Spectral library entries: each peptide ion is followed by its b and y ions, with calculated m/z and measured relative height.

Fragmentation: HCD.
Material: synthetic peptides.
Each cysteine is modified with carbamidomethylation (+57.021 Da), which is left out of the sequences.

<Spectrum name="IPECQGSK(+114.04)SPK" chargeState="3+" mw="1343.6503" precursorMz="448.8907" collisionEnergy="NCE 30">
<peak_mz>147.113 211.144 244.166 287.171 330.687 331.198 340.187 500.217 503.243 551.253 567.764 573.336 616.290 628.276 660.367 685.297 717.389 772.329 845.448 1005.478 1134.521</peak_mz>
<rel_int>400 400 2400 200 500 1801 200 200 700 300 200 1300 10000 200 1600 200 2600 100 800 1801 700</rel_int>
<ion>"y1" "b2" "y2" "y4 2+" "y5 2+" "y3" "b3" "b4" "y8 2+" "b9 2+" "y9 2+" "y4" "y10 2+" "b5" "y5" "b6" "y6" "b7" "y7" "y8" "y9"</ion>
</Spectrum>

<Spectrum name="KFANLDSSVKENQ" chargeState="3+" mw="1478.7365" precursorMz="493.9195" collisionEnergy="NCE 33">
<peak_mz>147.076 261.119 276.171 345.184 347.208 461.251 518.257 567.275 574.335 617.325 689.362 704.357 776.394 791.389 863.426 906.416 962.494</peak_mz>
<rel_int>10000 600 500 300 600 1600 1600 200 1200 1100 1100 700 200 600 200 200 300</rel_int>
<ion>"y1" "y2" "b2" "b6 2+" "b3" "b4" "y4" "y10 2+" "b5" "y5" "b6" "y6" "b7" "y7" "b8" "y8" "b9"</ion>
</Spectrum>

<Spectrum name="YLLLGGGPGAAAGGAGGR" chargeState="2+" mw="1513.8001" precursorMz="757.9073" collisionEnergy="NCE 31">
<peak_mz>277.155 289.162 360.199 390.239 417.220 421.217 449.728 474.242 503.323 506.750 545.279 563.292 616.316 619.834 674.387 687.353 744.375 841.427 898.449 955.470 1012.492 1125.576 1238.660</peak_mz>
<rel_int>6401 400 200 3101 200 800 200 1000 100 400 1300 700 1801 400 100 600 400 3799 1801 2700 10000 3301 1000</rel_int>
<ion>"b2" "y3" "y4" "b3" "y5" "y11 2+" "y12 2+" "y6" "b4" "y14 2+" "y7" "y15 2+" "y8" "y16 2+" "b7" "y9" "y10" "y11" "y12" "y13" "y14" "y15" "y16"</ion>
</Spectrum>

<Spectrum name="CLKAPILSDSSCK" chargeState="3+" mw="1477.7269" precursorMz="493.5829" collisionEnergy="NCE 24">
<peak_mz>147.113 274.122 285.657 307.143 342.137 342.199 394.175 398.679 398.741 402.217 442.257 473.254 481.208 570.307 596.234 683.266 683.391 796.351 796.475</peak_mz>
<rel_int>600 300 3701 400 1000 1100 900 1200 1000 300 800 1100 2500 1000 3501 10000 7002 2500 1000</rel_int>
<ion>"y1" "b2" "b5 2+" "y2" "y6 2+" "b6 2+" "y3" "y7 2+" "b7 2+" "b3" "b8 2+" "b4" "y4" "b5" "y5" "y6" "b6" "y7" "b7"</ion>
</Spectrum>

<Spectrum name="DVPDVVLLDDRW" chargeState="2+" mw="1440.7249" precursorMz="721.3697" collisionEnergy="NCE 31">
<peak_mz>205.097 215.103 312.155 361.198 427.182 476.225 526.251 591.252 614.322 625.319 704.336 738.403 817.420 916.489 966.514 1015.557 1130.584 1227.637 1237.642</peak_mz>
<rel_int>300 1300 9502 1300 800 3301 1400 3999 6802 500 6699 100 10000 7100 200 2900 2300 3999 200</rel_int>
<ion>"y1" "b2" "b3" "y2" "b4" "y3" "b5" "y4" "y10 2+" "b6" "y5" "b7" "y6" "y7" "b9" "y8" "y9" "y10" "b11"</ion>
</Spectrum>